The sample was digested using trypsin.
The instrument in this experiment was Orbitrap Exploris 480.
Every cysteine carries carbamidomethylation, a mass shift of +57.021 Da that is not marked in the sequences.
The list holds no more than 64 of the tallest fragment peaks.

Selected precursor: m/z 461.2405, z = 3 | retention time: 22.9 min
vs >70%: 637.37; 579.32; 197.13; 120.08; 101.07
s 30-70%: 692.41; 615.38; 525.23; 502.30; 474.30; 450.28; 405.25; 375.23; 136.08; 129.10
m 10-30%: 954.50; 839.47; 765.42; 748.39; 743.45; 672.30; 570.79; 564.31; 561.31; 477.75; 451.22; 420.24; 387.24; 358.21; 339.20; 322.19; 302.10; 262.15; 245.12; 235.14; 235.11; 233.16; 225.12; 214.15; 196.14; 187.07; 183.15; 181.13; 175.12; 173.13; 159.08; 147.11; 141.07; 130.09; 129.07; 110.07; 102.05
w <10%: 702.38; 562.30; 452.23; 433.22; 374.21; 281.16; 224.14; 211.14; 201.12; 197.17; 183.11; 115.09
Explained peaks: a1 101.07 | imm(E) 102.05 | imm(F) 120.08 | y1-H2O 129.10 | y1-NH3 130.09 | y1 147.11 | a2 214.15 | b2-H2O 224.14 | b2-NH3 225.12 | b3-H2O 281.16 | GED internal 302.10 | y6++ 420.24 | EFR internal 433.22 | y3 450.28 | y7++ 477.75 | b5-H2O 525.23 | y4-H2O 561.31 | y4-NH3 562.30 | y9++ 570.79 | y4 579.32 | b6-H2O 672.30 | y5 692.41 | y6 839.47 | y7 954.50
Call: QLGEDFIEFRK 99%
Formula: C63H96N16O19 | Bonds covered: 7 of 10 | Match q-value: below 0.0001 | Observed mass: 1380.700 Da